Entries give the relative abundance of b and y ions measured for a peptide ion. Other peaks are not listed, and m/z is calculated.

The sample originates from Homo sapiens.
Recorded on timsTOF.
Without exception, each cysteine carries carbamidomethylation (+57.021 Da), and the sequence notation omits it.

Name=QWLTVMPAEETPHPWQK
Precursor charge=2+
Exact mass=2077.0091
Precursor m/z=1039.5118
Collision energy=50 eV
picco 428.23 int. 69 b3
picco 529.28 int. 66 b4
picco 558.30 int. 74 y4
picco 628.35 int. 100 b5
picco 759.39 int. 42 b6
picco 792.42 int. 29 y6
picco 893.46 int. 84 y7
picco 1022.51 int. 58 y8
picco 1222.59 int. 76 y10
picco 1450.68 int. 42 y12

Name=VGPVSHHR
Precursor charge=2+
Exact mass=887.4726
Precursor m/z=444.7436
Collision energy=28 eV
picco 312.18 int. 53 y2
picco 440.25 int. 11 b5
picco 449.24 int. 100 y3
picco 536.27 int. 56 y4
picco 635.34 int. 52 y5
picco 732.39 int. 84 y6
picco 789.41 int. 18 y7

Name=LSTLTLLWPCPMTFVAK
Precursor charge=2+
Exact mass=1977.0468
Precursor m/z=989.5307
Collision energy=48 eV
picco 302.17 int. 35 b3
picco 516.30 int. 26 b5
picco 565.33 int. 54 y5
picco 629.39 int. 54 b6
picco 742.47 int. 66 b7
picco 793.43 int. 38 y7
picco 928.55 int. 100 b8
picco 1050.51 int. 67 y9
picco 1236.59 int. 22 y10
picco 1349.67 int. 6 y11
picco 1462.76 int. 21 y12

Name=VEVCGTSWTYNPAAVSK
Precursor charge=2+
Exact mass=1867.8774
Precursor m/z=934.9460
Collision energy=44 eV
picco 229.12 int. 67 b2
picco 328.19 int. 48 b3
picco 475.29 int. 93 y5
picco 488.22 int. 84 b4
picco 572.34 int. 100 y6
picco 646.29 int. 100 b6
picco 686.38 int. 67 y7
picco 849.45 int. 30 y8
picco 919.40 int. 83 b8
picco 950.49 int. 45 y9
picco 1136.57 int. 53 y10
picco 1223.61 int. 53 y11
picco 1465.64 int. 54 b13
picco 1541.71 int. 49 y14

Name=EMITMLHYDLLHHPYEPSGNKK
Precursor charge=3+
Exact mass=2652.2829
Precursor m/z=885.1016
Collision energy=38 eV
picco 261.09 int. 81 b2
picco 374.17 int. 45 b3
picco 475.22 int. 56 b4
picco 567.75 int. 22 b9++
picco 578.79 int. 78 y10++
picco 606.26 int. 17 b5
picco 630.36 int. 22 y6
picco 703.86 int. 57 y12++
picco 749.37 int. 100 b12++
picco 817.89 int. 63 b13++
picco 817.92 int. 59 y14++
picco 856.41 int. 17 b7
picco 899.45 int. 62 y15++
picco 967.98 int. 40 y16++
picco 1019.52 int. 70 y9

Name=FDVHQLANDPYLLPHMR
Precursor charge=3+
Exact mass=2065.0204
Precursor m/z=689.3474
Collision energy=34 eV
picco 327.18 int. 64 y5++
picco 443.22 int. 62 y3
picco 513.78 int. 100 y8++
picco 520.74 int. 42 b9++
picco 540.27 int. 62 y4
picco 569.27 int. 55 b10++
picco 571.29 int. 75 y9++
picco 627.29 int. 60 b5
picco 650.80 int. 69 b11++
picco 653.36 int. 34 y5
picco 740.37 int. 38 b6
picco 763.89 int. 88 b13++
picco 766.44 int. 17 y6
picco 811.41 int. 28 b7
picco 852.94 int. 68 y14++
picco 925.45 int. 45 b8
picco 929.50 int. 66 y7
picco 1026.56 int. 53 y8
picco 1040.48 int. 41 b9
picco 1137.53 int. 29 b10
picco 1141.58 int. 48 y9
picco 1413.68 int. 47 b12

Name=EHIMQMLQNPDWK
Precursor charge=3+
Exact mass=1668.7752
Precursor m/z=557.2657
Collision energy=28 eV
picco 267.11 int. 97 b2
picco 380.19 int. 44 b3
picco 448.22 int. 45 y3
picco 545.27 int. 52 y4
picco 563.26 int. 51 b9++
picco 611.79 int. 57 b10++
picco 639.29 int. 100 b5
picco 659.31 int. 49 y5
picco 770.33 int. 43 b6
picco 787.37 int. 41 y6
picco 883.42 int. 28 b7
picco 900.46 int. 31 y7

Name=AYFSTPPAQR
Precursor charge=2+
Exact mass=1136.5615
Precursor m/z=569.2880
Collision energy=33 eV
picco 303.18 int. 100 y2
picco 471.27 int. 20 y4
picco 568.32 int. 40 y5
picco 669.37 int. 18 y6
picco 756.40 int. 33 y7
picco 903.47 int. 54 y8
picco 963.46 int. 6 b9